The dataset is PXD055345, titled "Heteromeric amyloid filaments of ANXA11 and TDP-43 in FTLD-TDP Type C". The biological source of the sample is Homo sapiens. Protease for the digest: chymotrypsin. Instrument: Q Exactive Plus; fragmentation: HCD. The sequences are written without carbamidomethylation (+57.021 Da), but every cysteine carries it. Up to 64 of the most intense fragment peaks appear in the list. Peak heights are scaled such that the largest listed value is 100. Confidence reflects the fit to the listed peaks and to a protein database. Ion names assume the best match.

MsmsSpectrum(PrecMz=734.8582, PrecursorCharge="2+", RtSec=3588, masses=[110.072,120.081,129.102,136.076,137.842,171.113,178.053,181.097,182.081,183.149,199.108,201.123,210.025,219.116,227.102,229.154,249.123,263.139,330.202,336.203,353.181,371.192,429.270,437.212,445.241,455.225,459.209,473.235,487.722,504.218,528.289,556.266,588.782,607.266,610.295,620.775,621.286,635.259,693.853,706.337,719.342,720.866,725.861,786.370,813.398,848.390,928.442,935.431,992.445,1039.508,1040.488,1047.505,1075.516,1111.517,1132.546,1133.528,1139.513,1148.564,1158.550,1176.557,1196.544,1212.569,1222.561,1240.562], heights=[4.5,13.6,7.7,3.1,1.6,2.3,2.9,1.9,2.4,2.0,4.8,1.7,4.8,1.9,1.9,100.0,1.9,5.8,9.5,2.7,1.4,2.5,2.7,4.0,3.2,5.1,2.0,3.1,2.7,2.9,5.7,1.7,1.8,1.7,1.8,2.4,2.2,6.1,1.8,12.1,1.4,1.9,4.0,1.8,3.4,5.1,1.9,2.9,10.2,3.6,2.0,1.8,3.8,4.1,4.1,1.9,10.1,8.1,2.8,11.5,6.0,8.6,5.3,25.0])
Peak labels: 229.154 y2, 330.202 y3, 848.390 b7, 935.431 b8, 992.445 b9, 1139.513 b10, 1240.562 b11, 459.209 b8-H2O 2+, 928.442 b9-CH4SO, 487.722 b9-H2O 2+, 1075.516 b10-CH4SO, 1176.557 b11-CH4SO, 1222.561 b11-H2O, 219.116 a2, 1111.517 a10, 1212.569 a11, 171.113 internal-TP-CO, 181.097 internal-TP-H2O, 199.108 internal-TP, 249.123 internal-FT, 120.081 imm(F)
Likeliest peptide: M[Oxidation]VNRTTESGFTPL
How sure: very strong, 99%
Elemental formula: C62H101N17O22S; Theoretical neutral mass: 1467.7028 Da; Mass error: -0.6 ppm; Explained intensity: 61%; Bond coverage: 5 of 12; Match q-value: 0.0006; Source protein: Ankyrin-2 (ANK2, Q01484); Specificity: one end was not made by the enzyme; Stretches of unproven order: M1-E7, P12-L13